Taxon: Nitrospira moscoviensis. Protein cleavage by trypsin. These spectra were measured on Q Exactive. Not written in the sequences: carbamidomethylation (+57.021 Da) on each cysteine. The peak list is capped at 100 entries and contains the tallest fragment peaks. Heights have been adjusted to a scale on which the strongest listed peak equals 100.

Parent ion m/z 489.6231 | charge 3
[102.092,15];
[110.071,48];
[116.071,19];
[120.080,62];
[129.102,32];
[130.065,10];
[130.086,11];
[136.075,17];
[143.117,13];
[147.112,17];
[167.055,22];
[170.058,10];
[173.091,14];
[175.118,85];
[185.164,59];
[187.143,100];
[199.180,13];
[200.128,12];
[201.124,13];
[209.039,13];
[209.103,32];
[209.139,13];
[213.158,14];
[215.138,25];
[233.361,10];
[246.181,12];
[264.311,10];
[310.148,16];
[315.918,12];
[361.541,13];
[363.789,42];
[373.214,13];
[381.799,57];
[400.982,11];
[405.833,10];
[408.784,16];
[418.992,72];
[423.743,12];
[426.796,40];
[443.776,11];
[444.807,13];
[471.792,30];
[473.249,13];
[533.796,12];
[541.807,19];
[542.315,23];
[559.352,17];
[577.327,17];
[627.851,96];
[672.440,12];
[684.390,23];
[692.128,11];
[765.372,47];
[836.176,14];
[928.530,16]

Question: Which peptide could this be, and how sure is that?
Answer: VITAHVGRPFTIR
Confidence in the match: 99%

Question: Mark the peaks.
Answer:
627.851 y11++
175.118 y1
120.080 imm. F
185.164 a2
110.071 imm. H
684.390 y12++
541.807 y9++
577.327 y10++
928.530 y8-NH3
310.148 internal TAH
213.158 b2
423.743 y7++

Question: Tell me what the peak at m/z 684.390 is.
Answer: At m/z 684.390: y12++, corresponding to the last 12 residues (ITAHVGRPFTIR), charge 2+.